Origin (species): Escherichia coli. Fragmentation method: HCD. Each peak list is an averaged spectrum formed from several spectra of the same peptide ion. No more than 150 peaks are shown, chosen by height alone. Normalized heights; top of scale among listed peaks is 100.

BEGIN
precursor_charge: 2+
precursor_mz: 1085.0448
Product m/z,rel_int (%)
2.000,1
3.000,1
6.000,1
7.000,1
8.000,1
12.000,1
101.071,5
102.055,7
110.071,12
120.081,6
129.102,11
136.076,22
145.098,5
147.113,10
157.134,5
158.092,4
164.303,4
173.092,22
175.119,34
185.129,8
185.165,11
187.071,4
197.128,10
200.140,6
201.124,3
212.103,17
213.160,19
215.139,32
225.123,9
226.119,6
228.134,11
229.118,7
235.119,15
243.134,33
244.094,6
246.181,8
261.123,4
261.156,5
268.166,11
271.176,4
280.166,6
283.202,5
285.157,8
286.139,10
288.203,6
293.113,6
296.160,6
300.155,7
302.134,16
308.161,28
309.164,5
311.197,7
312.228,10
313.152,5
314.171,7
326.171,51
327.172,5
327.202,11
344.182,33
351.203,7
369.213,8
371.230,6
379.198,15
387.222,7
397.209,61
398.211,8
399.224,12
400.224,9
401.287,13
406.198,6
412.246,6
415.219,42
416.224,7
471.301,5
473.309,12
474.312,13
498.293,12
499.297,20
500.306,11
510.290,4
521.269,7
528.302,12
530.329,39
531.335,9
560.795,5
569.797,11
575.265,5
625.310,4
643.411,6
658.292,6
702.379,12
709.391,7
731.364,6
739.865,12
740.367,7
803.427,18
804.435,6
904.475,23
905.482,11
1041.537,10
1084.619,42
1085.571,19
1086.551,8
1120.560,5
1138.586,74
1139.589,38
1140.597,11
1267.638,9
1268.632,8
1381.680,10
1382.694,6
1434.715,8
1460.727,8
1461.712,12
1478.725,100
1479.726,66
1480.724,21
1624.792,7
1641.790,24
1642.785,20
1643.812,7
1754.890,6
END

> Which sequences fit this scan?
{"ELTALYPNEPHTTGDEILR": "secure"}

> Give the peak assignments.
y13 1478.725; y10 1138.586; y13 isotope 1479.726; b4-18 397.209; b3-18 326.171; b4 415.219; y4 530.329; y10 isotope 1139.589; y1 175.119; b3 344.182; b2 243.134; a2 215.139; y14 1641.790; y8 904.475; imm Y 136.076; TA internal 173.092; y13 2nd isotope 1480.724; y14 isotope 1642.785; y7 803.427; PN internal 212.103; PH internal 235.119; y3 401.287; y6 702.379; b5 528.302; imm H 110.071; y13^2 739.865; y13-17 1461.712; a5 500.306; y10^2 569.797; y10 2nd isotope 1140.597; y8 isotope 905.482; y9 1041.537; y12 1381.680; y11 1267.638; y4 isotope 531.335; b2-18 225.123; y13-18 1460.727; y11 isotope 1268.632; AL internal 185.129; b4-18 isotope 398.211; y13^2 isotope 740.367; b4 isotope 416.224; y9^2 521.269; a4 387.222; y14 2nd isotope 1643.812; a1 102.055; y7 isotope 804.435; y2 288.203; y12 isotope 1382.694; NE internal 244.094; y10-18^2 560.795; AL-28 internal 157.134; PNEPH internal 575.265; b3-18 isotope 327.172; TA-28 internal 145.098; y2-17 271.176; y1-17 158.092; y11-18^2 625.310; YP internal 261.123; b5-18 510.290

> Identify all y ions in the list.
y1, y2, y3, y4, y6, y7, y8, y9, y10, y11, y12, y13 and y14.

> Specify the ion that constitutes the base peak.
That's y13 at m/z 1478.725, in other words the last 13 residues (PNEPHTTGDEILR), charge 1+.

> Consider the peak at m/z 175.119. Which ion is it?
The ion y1 gives the peak at m/z 175.119; it corresponds to the last residue (R), charge 1+.

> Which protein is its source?
Xylose import ATP-binding protein XylG (xylG, P37388), residues 242 to 260.